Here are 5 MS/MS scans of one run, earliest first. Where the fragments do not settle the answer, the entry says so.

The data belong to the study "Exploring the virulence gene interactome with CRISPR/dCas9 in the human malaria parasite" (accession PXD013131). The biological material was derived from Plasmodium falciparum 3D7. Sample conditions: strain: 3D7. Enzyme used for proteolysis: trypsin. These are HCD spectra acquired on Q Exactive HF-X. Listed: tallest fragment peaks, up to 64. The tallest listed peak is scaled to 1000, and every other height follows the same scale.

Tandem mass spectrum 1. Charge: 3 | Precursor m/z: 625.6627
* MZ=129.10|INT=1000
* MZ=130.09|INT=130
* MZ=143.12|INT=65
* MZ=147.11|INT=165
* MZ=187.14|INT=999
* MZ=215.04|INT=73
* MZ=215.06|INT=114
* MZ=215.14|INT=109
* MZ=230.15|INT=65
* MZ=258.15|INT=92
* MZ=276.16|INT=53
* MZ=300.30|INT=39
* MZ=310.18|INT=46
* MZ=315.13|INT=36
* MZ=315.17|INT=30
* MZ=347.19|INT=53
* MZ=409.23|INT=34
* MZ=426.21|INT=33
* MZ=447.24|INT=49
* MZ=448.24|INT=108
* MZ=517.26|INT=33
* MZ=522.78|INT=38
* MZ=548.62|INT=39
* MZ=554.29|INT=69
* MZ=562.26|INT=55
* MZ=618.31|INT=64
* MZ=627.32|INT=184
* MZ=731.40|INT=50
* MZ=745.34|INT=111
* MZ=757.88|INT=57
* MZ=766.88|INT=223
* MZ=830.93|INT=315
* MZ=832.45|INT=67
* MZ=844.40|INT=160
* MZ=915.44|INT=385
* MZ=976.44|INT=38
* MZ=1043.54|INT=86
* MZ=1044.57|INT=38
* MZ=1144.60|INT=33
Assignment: TLKGETTTKAVD[-18.0106]AETAEK (low) or TLKGETTTKAVDAE[-18.0106]TAEK (very low)
Fragment matches for the leading candidate:
* MZ=129.10|INT=1000 "y1-H2O"
* MZ=130.09|INT=130 "y1-NH3"
* MZ=143.12|INT=65 "?"
* MZ=147.11|INT=165 "y1"
* MZ=187.14|INT=999 "a2"
* MZ=215.04|INT=73 "?"
* MZ=215.06|INT=114 "?"
* MZ=215.14|INT=109 "b2"
* MZ=230.15|INT=65 "internal-TK"
* MZ=258.15|INT=92 "y2-H2O"
* MZ=276.16|INT=53 "y2"
* MZ=300.30|INT=39 "?"
* MZ=310.18|INT=46 "?"
* MZ=315.13|INT=36 "?"
* MZ=315.17|INT=30 "internal-KGE"
* MZ=347.19|INT=53 "y3"
* MZ=409.23|INT=34 "?"
* MZ=426.21|INT=33 "?"
* MZ=447.24|INT=49 "?"
* MZ=448.24|INT=108 "y4"
* MZ=517.26|INT=33 "?"
* MZ=522.78|INT=38 "?"
* MZ=548.62|INT=39 "?"
* MZ=554.29|INT=69 "y16^3"
* MZ=562.26|INT=55 "?"
* MZ=618.31|INT=64 "?"
* MZ=627.32|INT=184 "?"
* MZ=731.40|INT=50 "b7"
* MZ=745.34|INT=111 "y7"
* MZ=757.88|INT=57 "y15-H2O^2"
* MZ=766.88|INT=223 "y15^2"
* MZ=830.93|INT=315 "y16^2"
* MZ=832.45|INT=67 "b8"
* MZ=844.40|INT=160 "y8"
* MZ=915.44|INT=385 "y9"
* MZ=976.44|INT=38 "?"
* MZ=1043.54|INT=86 "y10"
* MZ=1044.57|INT=38 "?"
* MZ=1144.60|INT=33 "y11"

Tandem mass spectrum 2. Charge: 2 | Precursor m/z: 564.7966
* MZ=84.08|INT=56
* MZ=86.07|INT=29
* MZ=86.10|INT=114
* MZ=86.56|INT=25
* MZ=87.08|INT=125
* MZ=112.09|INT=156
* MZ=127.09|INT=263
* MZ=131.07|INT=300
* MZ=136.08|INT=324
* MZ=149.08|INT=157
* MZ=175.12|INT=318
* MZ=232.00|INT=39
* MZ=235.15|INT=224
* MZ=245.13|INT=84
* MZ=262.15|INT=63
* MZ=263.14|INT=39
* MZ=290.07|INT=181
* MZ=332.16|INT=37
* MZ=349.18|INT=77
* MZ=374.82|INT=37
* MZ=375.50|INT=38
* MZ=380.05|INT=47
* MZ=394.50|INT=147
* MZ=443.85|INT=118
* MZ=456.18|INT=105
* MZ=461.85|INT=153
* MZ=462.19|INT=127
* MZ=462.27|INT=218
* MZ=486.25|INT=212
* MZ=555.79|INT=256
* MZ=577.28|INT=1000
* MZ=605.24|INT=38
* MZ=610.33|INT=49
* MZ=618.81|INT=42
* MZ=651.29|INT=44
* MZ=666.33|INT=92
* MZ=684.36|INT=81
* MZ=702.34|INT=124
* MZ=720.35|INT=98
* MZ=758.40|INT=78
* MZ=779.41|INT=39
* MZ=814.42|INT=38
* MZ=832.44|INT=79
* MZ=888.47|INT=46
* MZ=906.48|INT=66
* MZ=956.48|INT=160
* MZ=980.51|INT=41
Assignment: MKKYDISSR with an M+1 precursor (high)
Fragment matches:
* MZ=84.08|INT=56 "immonium K-NH3"
* MZ=86.07|INT=29 "?"
* MZ=86.10|INT=114 "immonium L/I"
* MZ=86.56|INT=25 "?"
* MZ=87.08|INT=125 "?"
* MZ=112.09|INT=156 "immonium R-NH3"
* MZ=127.09|INT=263 "?"
* MZ=131.07|INT=300 "?"
* MZ=136.08|INT=324 "immonium Y"
* MZ=149.08|INT=157 "?"
* MZ=175.12|INT=318 "y1"
* MZ=232.00|INT=39 "?"
* MZ=235.15|INT=224 "?"
* MZ=245.13|INT=84 "y2-NH3"
* MZ=262.15|INT=63 "y2"
* MZ=263.14|INT=39 "?"
* MZ=290.07|INT=181 "?"
* MZ=332.16|INT=37 "y3-NH3"
* MZ=349.18|INT=77 "y3"
* MZ=374.82|INT=37 "?"
* MZ=375.50|INT=38 "?"
* MZ=380.05|INT=47 "?"
* MZ=394.50|INT=147 "?"
* MZ=443.85|INT=118 "?"
* MZ=456.18|INT=105 "?"
* MZ=461.85|INT=153 "?"
* MZ=462.19|INT=127 "?"
* MZ=462.27|INT=218 "y4"
* MZ=486.25|INT=212 "?"
* MZ=555.79|INT=256 "parent-NH3^2"
* MZ=577.28|INT=1000 "?"
* MZ=605.24|INT=38 "?"
* MZ=610.33|INT=49 "?"
* MZ=618.81|INT=42 "?"
* MZ=651.29|INT=44 "?"
* MZ=666.33|INT=92 "b5"
* MZ=684.36|INT=81 "?"
* MZ=702.34|INT=124 "?"
* MZ=720.35|INT=98 "?"
* MZ=758.40|INT=78 "?"
* MZ=779.41|INT=39 "b6"
* MZ=814.42|INT=38 "?"
* MZ=832.44|INT=79 "?"
* MZ=888.47|INT=46 "?"
* MZ=906.48|INT=66 "?"
* MZ=956.48|INT=160 "?"
* MZ=980.51|INT=41 "?"

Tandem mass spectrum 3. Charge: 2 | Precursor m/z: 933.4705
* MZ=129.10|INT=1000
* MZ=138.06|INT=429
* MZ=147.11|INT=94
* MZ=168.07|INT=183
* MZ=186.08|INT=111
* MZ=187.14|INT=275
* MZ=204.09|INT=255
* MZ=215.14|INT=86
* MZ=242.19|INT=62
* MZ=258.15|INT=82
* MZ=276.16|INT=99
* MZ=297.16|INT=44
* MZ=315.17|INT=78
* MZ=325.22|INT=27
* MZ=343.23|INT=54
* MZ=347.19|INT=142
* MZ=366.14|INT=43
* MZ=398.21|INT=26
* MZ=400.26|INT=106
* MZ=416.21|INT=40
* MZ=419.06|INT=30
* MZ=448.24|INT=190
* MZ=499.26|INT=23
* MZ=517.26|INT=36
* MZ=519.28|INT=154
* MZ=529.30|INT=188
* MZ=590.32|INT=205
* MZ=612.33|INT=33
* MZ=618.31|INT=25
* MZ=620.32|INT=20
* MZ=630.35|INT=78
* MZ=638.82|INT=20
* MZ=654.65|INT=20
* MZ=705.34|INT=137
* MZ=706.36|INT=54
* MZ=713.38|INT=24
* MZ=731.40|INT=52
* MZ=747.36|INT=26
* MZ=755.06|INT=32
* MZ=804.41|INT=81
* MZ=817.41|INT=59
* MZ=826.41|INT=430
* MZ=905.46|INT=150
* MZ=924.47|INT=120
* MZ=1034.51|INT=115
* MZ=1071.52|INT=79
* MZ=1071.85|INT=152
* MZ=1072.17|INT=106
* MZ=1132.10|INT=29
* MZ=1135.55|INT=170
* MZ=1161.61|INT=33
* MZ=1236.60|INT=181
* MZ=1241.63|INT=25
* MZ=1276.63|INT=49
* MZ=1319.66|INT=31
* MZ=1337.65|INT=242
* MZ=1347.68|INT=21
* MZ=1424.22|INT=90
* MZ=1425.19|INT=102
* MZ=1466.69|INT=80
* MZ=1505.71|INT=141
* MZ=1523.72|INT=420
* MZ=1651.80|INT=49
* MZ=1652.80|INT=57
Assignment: TLKGETTTETVDAATAEK (medium)
Fragment matches:
* MZ=129.10|INT=1000 "y1-H2O"
* MZ=138.06|INT=429 "?"
* MZ=147.11|INT=94 "y1"
* MZ=168.07|INT=183 "?"
* MZ=186.08|INT=111 "?"
* MZ=187.14|INT=275 "a2"
* MZ=204.09|INT=255 "?"
* MZ=215.14|INT=86 "b2"
* MZ=242.19|INT=62 "internal-LK"
* MZ=258.15|INT=82 "y2-H2O"
* MZ=276.16|INT=99 "y2"
* MZ=297.16|INT=44 "internal-KGE-H2O"
* MZ=315.17|INT=78 "internal-KGE"
* MZ=325.22|INT=27 "b3-H2O"
* MZ=343.23|INT=54 "b3"
* MZ=347.19|INT=142 "y3"
* MZ=366.14|INT=43 "?"
* MZ=398.21|INT=26 "?"
* MZ=400.26|INT=106 "b4"
* MZ=416.21|INT=40 "internal-KGET"
* MZ=419.06|INT=30 "?"
* MZ=448.24|INT=190 "y4"
* MZ=499.26|INT=23 "?"
* MZ=517.26|INT=36 "?"
* MZ=519.28|INT=154 "y5"
* MZ=529.30|INT=188 "b5"
* MZ=590.32|INT=205 "y6"
* MZ=612.33|INT=33 "b6-H2O"
* MZ=618.31|INT=25 "?"
* MZ=620.32|INT=20 "?"
* MZ=630.35|INT=78 "b6"
* MZ=638.82|INT=20 "b12^2"
* MZ=654.65|INT=20 "?"
* MZ=705.34|INT=137 "y7"
* MZ=706.36|INT=54 "?"
* MZ=713.38|INT=24 "b7-H2O"
* MZ=731.40|INT=52 "b7"
* MZ=747.36|INT=26 "?"
* MZ=755.06|INT=32 "?"
* MZ=804.41|INT=81 "y8"
* MZ=817.41|INT=59 "y16-H2O^2"
* MZ=826.41|INT=430 "y16^2"
* MZ=905.46|INT=150 "y9"
* MZ=924.47|INT=120 "parent-H2O^2"
* MZ=1034.51|INT=115 "y10"
* MZ=1071.52|INT=79 "?"
* MZ=1071.85|INT=152 "?"
* MZ=1072.17|INT=106 "?"
* MZ=1132.10|INT=29 "?"
* MZ=1135.55|INT=170 "y11"
* MZ=1161.61|INT=33 "b11"
* MZ=1236.60|INT=181 "y12"
* MZ=1241.63|INT=25 "?"
* MZ=1276.63|INT=49 "b12"
* MZ=1319.66|INT=31 "?"
* MZ=1337.65|INT=242 "y13"
* MZ=1347.68|INT=21 "b13"
* MZ=1424.22|INT=90 "?"
* MZ=1425.19|INT=102 "?"
* MZ=1466.69|INT=80 "y14"
* MZ=1505.71|INT=141 "y15-H2O"
* MZ=1523.72|INT=420 "y15"
* MZ=1651.80|INT=49 "y16"
* MZ=1652.80|INT=57 "y16+i"

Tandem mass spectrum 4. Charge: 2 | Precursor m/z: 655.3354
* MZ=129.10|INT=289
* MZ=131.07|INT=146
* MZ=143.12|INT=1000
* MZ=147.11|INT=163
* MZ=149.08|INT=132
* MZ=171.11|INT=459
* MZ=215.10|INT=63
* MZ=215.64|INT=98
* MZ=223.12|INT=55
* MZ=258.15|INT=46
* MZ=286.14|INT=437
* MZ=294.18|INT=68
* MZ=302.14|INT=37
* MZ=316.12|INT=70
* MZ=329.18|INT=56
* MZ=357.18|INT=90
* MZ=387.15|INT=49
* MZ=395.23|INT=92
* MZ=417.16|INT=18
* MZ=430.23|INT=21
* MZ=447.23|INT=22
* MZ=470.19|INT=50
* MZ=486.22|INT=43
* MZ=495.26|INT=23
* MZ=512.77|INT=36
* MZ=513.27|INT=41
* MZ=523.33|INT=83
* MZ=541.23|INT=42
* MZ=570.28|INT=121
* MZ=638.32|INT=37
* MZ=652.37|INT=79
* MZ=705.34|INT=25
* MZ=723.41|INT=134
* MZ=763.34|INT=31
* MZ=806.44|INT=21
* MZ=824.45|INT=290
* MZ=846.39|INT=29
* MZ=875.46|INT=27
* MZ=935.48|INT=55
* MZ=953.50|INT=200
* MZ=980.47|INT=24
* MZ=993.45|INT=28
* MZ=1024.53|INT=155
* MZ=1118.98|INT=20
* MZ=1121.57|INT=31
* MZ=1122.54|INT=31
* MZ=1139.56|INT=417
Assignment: AVDAETAEKTFK (medium)
Fragment matches:
* MZ=129.10|INT=289 "y1-H2O"
* MZ=131.07|INT=146 "?"
* MZ=143.12|INT=1000 "a2"
* MZ=147.11|INT=163 "y1"
* MZ=149.08|INT=132 "?"
* MZ=171.11|INT=459 "b2"
* MZ=215.10|INT=63 "internal-VD"
* MZ=215.64|INT=98 "?"
* MZ=223.12|INT=55 "?"
* MZ=258.15|INT=46 "a3"
* MZ=286.14|INT=437 "b3"
* MZ=294.18|INT=68 "y2"
* MZ=302.14|INT=37 "internal-AET"
* MZ=316.12|INT=70 "internal-DAE"
* MZ=329.18|INT=56 "a4"
* MZ=357.18|INT=90 "b4"
* MZ=387.15|INT=49 "?"
* MZ=395.23|INT=92 "y3"
* MZ=417.16|INT=18 "internal-DAET"
* MZ=430.23|INT=21 "internal-TAEK"
* MZ=447.23|INT=22 "?"
* MZ=470.19|INT=50 "?"
* MZ=486.22|INT=43 "b5"
* MZ=495.26|INT=23 "?"
* MZ=512.77|INT=36 "y9^2"
* MZ=513.27|INT=41 "y9^2+i"
* MZ=523.33|INT=83 "y4"
* MZ=541.23|INT=42 "?"
* MZ=570.28|INT=121 "y10^2"
* MZ=638.32|INT=37 "?"
* MZ=652.37|INT=79 "y5"
* MZ=705.34|INT=25 "?"
* MZ=723.41|INT=134 "y6"
* MZ=763.34|INT=31 "?"
* MZ=806.44|INT=21 "y7-H2O"
* MZ=824.45|INT=290 "y7"
* MZ=846.39|INT=29 "?"
* MZ=875.46|INT=27 "?"
* MZ=935.48|INT=55 "y8-H2O"
* MZ=953.50|INT=200 "y8"
* MZ=980.47|INT=24 "?"
* MZ=993.45|INT=28 "?"
* MZ=1024.53|INT=155 "y9"
* MZ=1118.98|INT=20 "?"
* MZ=1121.57|INT=31 "?"
* MZ=1122.54|INT=31 "y10-NH3"
* MZ=1139.56|INT=417 "y10"

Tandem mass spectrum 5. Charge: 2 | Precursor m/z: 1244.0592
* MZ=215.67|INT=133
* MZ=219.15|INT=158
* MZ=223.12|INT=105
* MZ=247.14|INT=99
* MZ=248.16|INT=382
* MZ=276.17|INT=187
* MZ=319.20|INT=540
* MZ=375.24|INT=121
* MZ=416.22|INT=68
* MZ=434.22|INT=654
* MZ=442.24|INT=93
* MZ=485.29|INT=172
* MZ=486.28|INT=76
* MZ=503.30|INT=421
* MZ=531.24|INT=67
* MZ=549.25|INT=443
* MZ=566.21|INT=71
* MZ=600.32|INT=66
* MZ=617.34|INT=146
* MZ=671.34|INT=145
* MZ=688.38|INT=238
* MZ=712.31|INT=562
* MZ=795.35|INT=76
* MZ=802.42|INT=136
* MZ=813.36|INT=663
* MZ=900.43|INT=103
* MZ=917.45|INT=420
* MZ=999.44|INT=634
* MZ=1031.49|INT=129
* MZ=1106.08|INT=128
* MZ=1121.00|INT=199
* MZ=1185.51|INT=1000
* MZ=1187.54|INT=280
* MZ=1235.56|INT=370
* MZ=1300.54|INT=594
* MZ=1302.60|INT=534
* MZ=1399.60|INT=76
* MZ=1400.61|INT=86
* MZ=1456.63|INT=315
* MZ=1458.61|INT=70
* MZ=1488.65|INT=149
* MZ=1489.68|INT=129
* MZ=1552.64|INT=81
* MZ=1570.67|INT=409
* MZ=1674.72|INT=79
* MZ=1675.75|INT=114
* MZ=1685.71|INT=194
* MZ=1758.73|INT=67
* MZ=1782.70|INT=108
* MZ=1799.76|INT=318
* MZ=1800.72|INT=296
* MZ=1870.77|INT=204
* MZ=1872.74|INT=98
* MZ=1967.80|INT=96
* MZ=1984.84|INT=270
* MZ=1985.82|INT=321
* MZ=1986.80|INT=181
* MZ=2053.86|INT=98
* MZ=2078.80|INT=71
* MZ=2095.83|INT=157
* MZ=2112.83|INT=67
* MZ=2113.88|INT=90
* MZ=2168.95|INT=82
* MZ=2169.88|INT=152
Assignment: VFKQNANDNGVDGEWTYDDATK (medium)
Fragment matches:
* MZ=215.67|INT=133 "?"
* MZ=219.15|INT=158 "a2"
* MZ=223.12|INT=105 "?"
* MZ=247.14|INT=99 "b2"
* MZ=248.16|INT=382 "y2"
* MZ=276.17|INT=187 "internal-FK"
* MZ=319.20|INT=540 "y3"
* MZ=375.24|INT=121 "b3"
* MZ=416.22|INT=68 "y4-H2O"
* MZ=434.22|INT=654 "y4"
* MZ=442.24|INT=93 "internal-KQNA"
* MZ=485.29|INT=172 "b4-H2O"
* MZ=486.28|INT=76 "?"
* MZ=503.30|INT=421 "b4"
* MZ=531.24|INT=67 "y5-H2O"
* MZ=549.25|INT=443 "y5"
* MZ=566.21|INT=71 "?"
* MZ=600.32|INT=66 "b5-NH3"
* MZ=617.34|INT=146 "b5"
* MZ=671.34|INT=145 "?"
* MZ=688.38|INT=238 "b6"
* MZ=712.31|INT=562 "y6"
* MZ=795.35|INT=76 "y7-H2O"
* MZ=802.42|INT=136 "b7"
* MZ=813.36|INT=663 "y7"
* MZ=900.43|INT=103 "b8-NH3"
* MZ=917.45|INT=420 "b8"
* MZ=999.44|INT=634 "y8"
* MZ=1031.49|INT=129 "b9"
* MZ=1106.08|INT=128 "?"
* MZ=1121.00|INT=199 "y20^2"
* MZ=1185.51|INT=1000 "y10"
* MZ=1187.54|INT=280 "?"
* MZ=1235.56|INT=370 "parent-NH3^2"
* MZ=1300.54|INT=594 "y11"
* MZ=1302.60|INT=534 "b12"
* MZ=1399.60|INT=76 "y12"
* MZ=1400.61|INT=86 "y12+i"
* MZ=1456.63|INT=315 "y13"
* MZ=1458.61|INT=70 "?"
* MZ=1488.65|INT=149 "b14"
* MZ=1489.68|INT=129 "?"
* MZ=1552.64|INT=81 "y14-H2O"
* MZ=1570.67|INT=409 "y14"
* MZ=1674.72|INT=79 "?"
* MZ=1675.75|INT=114 "?"
* MZ=1685.71|INT=194 "y15"
* MZ=1758.73|INT=67 "?"
* MZ=1782.70|INT=108 "y16-NH3"
* MZ=1799.76|INT=318 "y16"
* MZ=1800.72|INT=296 "?"
* MZ=1870.77|INT=204 "y17"
* MZ=1872.74|INT=98 "?"
* MZ=1967.80|INT=96 "y18-NH3"
* MZ=1984.84|INT=270 "y18"
* MZ=1985.82|INT=321 "?"
* MZ=1986.80|INT=181 "?"
* MZ=2053.86|INT=98 "b18"
* MZ=2078.80|INT=71 "?"
* MZ=2095.83|INT=157 "y19-NH3"
* MZ=2112.83|INT=67 "?"
* MZ=2113.88|INT=90 "?"
* MZ=2168.95|INT=82 "b19"
* MZ=2169.88|INT=152 "?"